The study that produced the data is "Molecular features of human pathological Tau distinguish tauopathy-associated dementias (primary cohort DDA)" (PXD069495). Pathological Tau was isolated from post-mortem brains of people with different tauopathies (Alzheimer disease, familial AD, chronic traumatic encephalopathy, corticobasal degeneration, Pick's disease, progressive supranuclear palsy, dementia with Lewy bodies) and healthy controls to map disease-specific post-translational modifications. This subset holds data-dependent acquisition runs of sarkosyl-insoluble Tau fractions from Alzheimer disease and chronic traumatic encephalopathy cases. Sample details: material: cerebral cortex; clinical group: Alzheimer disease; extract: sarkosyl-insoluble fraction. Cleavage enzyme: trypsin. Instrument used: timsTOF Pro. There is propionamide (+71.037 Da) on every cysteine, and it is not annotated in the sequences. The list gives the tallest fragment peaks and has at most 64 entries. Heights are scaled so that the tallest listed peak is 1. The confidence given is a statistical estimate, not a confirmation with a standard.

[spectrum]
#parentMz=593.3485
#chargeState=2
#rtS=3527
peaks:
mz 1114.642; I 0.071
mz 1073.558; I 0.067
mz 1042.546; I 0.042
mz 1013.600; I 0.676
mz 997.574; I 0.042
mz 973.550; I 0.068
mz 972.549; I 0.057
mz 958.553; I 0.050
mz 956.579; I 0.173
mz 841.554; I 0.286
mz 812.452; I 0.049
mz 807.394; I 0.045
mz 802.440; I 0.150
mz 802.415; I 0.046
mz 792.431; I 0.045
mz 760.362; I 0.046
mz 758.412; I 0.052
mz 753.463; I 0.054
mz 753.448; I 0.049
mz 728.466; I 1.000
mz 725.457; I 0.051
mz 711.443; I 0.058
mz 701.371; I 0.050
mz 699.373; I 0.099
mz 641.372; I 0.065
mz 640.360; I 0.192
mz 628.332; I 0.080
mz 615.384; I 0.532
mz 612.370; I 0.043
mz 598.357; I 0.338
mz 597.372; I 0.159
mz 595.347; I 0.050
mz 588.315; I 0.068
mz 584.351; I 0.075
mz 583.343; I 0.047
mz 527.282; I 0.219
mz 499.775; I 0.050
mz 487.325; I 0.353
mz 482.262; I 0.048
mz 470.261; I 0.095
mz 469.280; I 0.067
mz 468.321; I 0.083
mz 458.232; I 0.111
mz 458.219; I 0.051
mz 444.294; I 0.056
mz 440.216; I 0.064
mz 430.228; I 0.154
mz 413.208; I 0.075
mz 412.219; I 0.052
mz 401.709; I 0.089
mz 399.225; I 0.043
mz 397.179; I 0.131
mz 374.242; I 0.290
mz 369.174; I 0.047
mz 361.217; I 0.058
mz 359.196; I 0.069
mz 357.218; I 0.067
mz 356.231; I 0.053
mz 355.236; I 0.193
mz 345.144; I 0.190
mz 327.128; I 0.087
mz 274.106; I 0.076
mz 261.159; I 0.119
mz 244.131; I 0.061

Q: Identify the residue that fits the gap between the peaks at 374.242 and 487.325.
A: The residue matching the gap of 113.083 is leucine or isoleucine (L/I), residue mass 113.084.

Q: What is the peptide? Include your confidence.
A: ATGDIIQIINK
Chance of being right: 99%

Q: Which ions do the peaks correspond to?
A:
* 244.13 = y2-NH3
* 261.16 = y2
* 274.11 = int TGD
* 327.13 = b4-H2O
* 345.14 = b4
* 355.24 = int IIQ
* 356.23 = y3-H2O
* 357.22 = y3-NH3
* 374.24 = y3
* 399.23 = int GDII
* 430.23 = a5
* 440.22 = b5-H2O
* 458.22 = b5
* 468.32 = int IIQI
* 469.28 = int QIIN
* 470.26 = int DIIQ
* 487.33 = y4
* 584.35 = precursor-H2O++
* 598.36 = y5-NH3
* 615.38 = y5
* 699.37 = b7
* 711.44 = y6-NH3
* 728.47 = y6
* 812.45 = b8
* 841.55 = y7
* 956.58 = y8
* 1013.60 = y9
* 1114.64 = y10

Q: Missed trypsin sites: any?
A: None were missed.

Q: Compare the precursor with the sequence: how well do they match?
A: Since the calculated m/z is 593.3455, the error works out to +5.0 ppm.